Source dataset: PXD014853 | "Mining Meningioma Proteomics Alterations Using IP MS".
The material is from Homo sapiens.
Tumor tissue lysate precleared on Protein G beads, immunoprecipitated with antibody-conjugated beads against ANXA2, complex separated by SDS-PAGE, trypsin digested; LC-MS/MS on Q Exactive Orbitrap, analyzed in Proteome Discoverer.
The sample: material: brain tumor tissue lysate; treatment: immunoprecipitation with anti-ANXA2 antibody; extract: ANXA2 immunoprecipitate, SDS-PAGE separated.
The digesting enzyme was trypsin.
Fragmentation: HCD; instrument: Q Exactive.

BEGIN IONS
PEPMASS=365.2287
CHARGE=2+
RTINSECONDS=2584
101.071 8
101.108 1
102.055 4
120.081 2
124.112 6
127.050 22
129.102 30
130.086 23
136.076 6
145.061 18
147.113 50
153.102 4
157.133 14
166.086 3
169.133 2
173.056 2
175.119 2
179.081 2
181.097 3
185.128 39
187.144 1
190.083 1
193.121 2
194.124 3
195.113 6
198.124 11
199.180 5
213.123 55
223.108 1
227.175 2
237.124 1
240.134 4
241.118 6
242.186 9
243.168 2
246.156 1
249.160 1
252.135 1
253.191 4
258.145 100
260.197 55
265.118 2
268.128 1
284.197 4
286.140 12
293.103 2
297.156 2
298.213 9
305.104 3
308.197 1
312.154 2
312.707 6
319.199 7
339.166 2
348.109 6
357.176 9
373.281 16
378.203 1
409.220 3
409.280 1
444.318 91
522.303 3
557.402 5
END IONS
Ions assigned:
m/z 147.113: y1
m/z 260.197: y2
m/z 373.281: y3
m/z 444.318: y4
m/z 557.402: y5
m/z 173.056: b2
m/z 286.140: b3
m/z 357.176: b4
m/z 129.102: y1-H2O
m/z 130.086: y1-NH3
m/z 242.186: y2-H2O
m/z 243.168: y2-NH3
m/z 268.128: b3-H2O
m/z 339.166: b4-H2O
m/z 145.061: a2
m/z 258.145: a3
m/z 157.133: int. IA-CO
m/z 185.128: int. IA
m/z 199.180: int. LL-CO
m/z 227.175: int. LL
m/z 298.213: int. IAL
m/z 101.108: imm K
Possible sequences:
  GDIALLK [50%]
  GDLALLK [50%]
The I/L forms fit the peaks equally well.